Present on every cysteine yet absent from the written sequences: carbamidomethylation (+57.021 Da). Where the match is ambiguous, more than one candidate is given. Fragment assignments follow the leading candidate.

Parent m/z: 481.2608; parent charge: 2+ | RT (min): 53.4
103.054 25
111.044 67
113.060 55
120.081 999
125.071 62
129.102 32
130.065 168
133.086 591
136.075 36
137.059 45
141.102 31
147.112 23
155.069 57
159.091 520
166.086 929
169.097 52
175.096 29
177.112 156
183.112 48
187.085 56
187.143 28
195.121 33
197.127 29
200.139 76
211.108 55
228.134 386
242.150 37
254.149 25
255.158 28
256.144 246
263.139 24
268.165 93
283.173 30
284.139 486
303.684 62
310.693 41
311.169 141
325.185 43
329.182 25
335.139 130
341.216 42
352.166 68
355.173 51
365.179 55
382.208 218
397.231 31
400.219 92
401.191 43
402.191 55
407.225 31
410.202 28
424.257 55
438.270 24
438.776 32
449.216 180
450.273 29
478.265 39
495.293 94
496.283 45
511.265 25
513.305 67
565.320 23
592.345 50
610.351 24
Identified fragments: {"120.081": "F immonium", "166.086": "y1", "159.091": "W immonium", "284.139": "internal PW", "228.134": "b2", "256.144": "internal PW-CO", "449.216": "y3", "311.169": "internal NLT-H2O", "495.293": "b5-H2O", "400.219": "internal NLTA", "200.139": "a2", "352.166": "y2", "513.305": "b5", "424.257": "b4-H2O", "211.108": "b2-NH3", "169.097": "internal AP", "355.173": "internal APW", "592.345": "b6-H2O", "496.283": "b5-NH3", "341.216": "b3", "141.102": "internal AP-CO", "329.182": "internal NLT", "610.351": "b6"}
Top candidate: INLTAPWF
Certainty: strong, 95%
Mass error: +0.1 ppm
Backbone bonds with an ion: 5 of 7
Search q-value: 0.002
Order taken from the database: I1-N2, T4-A5

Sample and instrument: The origin of the sample is Arabidopsis thaliana. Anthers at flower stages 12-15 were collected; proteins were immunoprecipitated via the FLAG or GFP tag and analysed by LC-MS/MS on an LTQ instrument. The protease used was trypsin. Acquisition: HCD on LTQ.